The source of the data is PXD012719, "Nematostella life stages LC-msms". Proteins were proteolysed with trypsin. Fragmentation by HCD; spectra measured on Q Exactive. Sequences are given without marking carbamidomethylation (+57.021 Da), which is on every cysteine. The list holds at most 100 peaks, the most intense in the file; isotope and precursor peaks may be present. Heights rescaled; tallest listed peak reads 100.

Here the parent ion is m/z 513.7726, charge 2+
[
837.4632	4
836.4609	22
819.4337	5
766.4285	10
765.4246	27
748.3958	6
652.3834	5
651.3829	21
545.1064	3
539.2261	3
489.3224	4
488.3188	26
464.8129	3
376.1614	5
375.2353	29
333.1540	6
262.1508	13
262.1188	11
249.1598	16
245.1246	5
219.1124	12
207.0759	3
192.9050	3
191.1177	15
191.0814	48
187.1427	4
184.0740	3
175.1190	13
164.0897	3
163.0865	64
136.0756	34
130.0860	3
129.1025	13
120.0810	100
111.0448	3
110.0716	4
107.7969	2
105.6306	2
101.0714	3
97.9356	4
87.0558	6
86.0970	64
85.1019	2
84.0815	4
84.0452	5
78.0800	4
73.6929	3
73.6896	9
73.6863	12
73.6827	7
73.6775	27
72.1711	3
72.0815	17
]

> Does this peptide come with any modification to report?
Yes. Modification list: carbamylation on the N-terminus.

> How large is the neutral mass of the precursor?
Neutral mass = 2 × (m/z − 1.00728) = 1025.531 Da.

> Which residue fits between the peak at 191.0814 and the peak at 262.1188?
The step is 71.0374; alanine (A) has residue mass 71.0371 and matches it.

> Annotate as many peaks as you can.
175.1190 = y1 | 262.1508 = y2 | 375.2353 = y3 | 488.3188 = y4 | 651.3829 = y5 | 765.4246 = y6 | 836.4609 = y7 | 191.0814 = b1 | 262.1188 = b2 | 376.1614 = b3 | 539.2261 = b4 | 245.1246 = y2-NH3 | 748.3958 = y6-NH3 | 819.4337 = y7-NH3 | 163.0865 = a1 | 86.0970 = imm. L/I | 87.0558 = imm. N | 120.0810 = imm. F | 136.0756 = imm. Y | 164.0897 = a1 M+1 | 489.3224 = y4 M+1 | 652.3834 = y5 M+1 | 766.4285 = y6 M+1 | 837.4632 = y7 M+1

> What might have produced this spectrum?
{"(+43.01)-FANYILSR": 0.90}

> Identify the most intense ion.
mz=120.0810; ion=imm. F; description=the immonium ion of phenylalanine

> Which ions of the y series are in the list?
y1, y2, y3, y4, y5, y6 and y7.

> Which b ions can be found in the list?
b1, b2, b3 and b4.

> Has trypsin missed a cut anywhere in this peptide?
None.